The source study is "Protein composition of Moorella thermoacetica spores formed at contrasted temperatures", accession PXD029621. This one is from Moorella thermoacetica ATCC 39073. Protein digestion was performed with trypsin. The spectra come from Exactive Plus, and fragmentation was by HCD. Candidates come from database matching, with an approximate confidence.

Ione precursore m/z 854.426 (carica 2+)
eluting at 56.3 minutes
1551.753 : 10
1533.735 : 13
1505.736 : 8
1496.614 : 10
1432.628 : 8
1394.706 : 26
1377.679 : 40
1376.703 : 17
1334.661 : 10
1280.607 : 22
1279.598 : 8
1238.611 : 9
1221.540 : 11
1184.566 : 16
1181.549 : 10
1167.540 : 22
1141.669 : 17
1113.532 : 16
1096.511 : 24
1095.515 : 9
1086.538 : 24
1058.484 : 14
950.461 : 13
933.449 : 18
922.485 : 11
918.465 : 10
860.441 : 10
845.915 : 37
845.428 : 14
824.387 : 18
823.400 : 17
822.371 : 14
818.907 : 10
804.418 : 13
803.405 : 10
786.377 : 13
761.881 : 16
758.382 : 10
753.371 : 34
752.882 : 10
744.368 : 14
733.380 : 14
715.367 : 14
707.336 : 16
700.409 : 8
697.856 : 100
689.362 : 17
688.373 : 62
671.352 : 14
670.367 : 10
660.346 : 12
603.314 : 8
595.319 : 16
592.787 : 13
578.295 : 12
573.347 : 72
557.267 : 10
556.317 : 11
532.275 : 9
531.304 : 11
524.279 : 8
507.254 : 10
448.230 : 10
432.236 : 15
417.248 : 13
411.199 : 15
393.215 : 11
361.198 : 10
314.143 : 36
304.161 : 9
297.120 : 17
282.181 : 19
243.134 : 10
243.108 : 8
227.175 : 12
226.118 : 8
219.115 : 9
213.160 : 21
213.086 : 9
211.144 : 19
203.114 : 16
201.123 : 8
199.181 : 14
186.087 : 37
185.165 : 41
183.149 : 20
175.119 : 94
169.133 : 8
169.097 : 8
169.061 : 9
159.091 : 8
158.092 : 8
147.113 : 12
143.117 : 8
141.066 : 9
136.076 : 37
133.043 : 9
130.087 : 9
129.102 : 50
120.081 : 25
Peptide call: ANQPLAYFDDLRER
Reliability: 0.99
Calculated monoisotopic mass: 1706.8376 Da
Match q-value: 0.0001
Measured neutral mass: 1706.837 Da
Order taken from the database: L11-R12
Ions assigned:
* 120.081 = imm. F
* 136.076 = imm. Y
* 158.092 = a(2)
* 169.061 = b(2)-NH3
* 175.119 = y(1)
* 183.149 = internal-PL-CO
* 186.087 = b(2)
* 211.144 = internal-PL
* 226.118 = internal-QP
* 243.108 = internal-NQ
* 282.181 = internal-PLA
* 297.120 = b(3)-NH3
* 304.161 = y(2)
* 314.143 = b(3)
* 411.199 = b(4)
* 507.254 = b(5)-NH3
* 524.279 = b(5)
* 556.317 = y(4)-NH3
* 557.267 = y(8)^2
* 573.347 = y(4)
* 578.295 = b(6)-NH3
* 592.787 = y(9)^2
* 595.319 = b(6)
* 670.367 = y(5)-H2O
* 671.352 = y(5)-NH3
* 688.373 = y(5)
* 697.856 = y(11)^2
* 707.336 = internal-PLAYFD
* 752.882 = y(12)-H2O^2
* 753.371 = y(12)-NH3^2
* 758.382 = b(7)
* 761.881 = y(12)^2
* 786.377 = y(6)-NH3
* 803.405 = y(6)
* 818.907 = y(13)^2
* 845.915 = precursor-NH3^2
* 933.449 = y(7)-NH3
* 950.461 = y(7)
* 1095.515 = y(8)-H2O
* 1096.511 = y(8)-NH3
* 1113.532 = y(8)
* 1167.540 = y(9)-NH3
* 1184.566 = y(9)
* 1376.703 = y(11)-H2O
* 1377.679 = y(11)-NH3
* 1394.706 = y(11)
* 1505.736 = y(12)-NH3
* 1533.735 = b(13)